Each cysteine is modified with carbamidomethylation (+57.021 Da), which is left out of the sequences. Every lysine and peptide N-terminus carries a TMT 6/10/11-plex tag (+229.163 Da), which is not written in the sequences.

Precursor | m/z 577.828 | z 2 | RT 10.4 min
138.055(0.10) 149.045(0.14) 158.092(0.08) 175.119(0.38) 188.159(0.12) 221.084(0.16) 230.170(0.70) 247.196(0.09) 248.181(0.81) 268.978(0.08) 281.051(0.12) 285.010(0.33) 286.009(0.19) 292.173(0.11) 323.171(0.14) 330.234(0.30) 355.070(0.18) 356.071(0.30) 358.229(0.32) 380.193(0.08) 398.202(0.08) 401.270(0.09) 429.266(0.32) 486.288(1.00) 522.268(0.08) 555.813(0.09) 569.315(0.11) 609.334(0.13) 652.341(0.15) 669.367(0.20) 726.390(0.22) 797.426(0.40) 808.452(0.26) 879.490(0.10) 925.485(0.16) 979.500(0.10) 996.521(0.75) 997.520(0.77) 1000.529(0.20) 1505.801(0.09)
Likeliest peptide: QAGPPQATR [99%]
Share of listed intensity explained: 49%
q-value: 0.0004
Taxon: Rattus norvegicus
Precursor neutral mass: 1153.641 Da
Order not shown by the fragments: P4-Q6
Matched peaks:
175.119 y1
669.367 y6
726.390 y7
797.426 y8
358.229 b1
429.266 b2
486.288 b3
808.452 b6
879.490 b7
158.092 y1-NH3
652.341 y6-NH3
330.234 a1
401.270 a2
569.315 precursor-NH3 2+
323.171 int PPQ
380.193 int GPPQ
398.202 int PQAT
230.170 tag ion

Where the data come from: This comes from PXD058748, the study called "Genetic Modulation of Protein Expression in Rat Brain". In terms of species, the sample is from Rattus norvegicus. Experimental condition: material: whole brain. The digest was prepared with trypsin. Mass spectrometer Orbitrap Fusion, fragmentation HCD.